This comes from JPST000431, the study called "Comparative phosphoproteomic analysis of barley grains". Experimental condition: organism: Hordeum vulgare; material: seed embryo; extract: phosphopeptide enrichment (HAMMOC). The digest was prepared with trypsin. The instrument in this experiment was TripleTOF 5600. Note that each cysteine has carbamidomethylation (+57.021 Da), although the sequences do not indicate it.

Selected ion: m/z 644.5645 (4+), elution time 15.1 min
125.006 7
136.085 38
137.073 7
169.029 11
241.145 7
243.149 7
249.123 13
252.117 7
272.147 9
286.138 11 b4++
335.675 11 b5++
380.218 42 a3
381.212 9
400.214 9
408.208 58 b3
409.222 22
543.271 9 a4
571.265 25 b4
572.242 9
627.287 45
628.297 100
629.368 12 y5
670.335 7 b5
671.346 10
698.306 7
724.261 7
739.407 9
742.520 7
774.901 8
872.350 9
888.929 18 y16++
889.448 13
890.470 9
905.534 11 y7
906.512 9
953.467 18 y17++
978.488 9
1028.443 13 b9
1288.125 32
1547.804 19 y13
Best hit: RNHYVEGGDAGNREDYINQLVR - 90%
Share of listed intensity explained: 37%; Cleavages seen: 7 of 21; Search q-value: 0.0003; Measured neutral mass: 2574.229 Da; Residues the ladder does not order: R1-H3, G7-D9, A10-D15, Y16-I17, N18-R22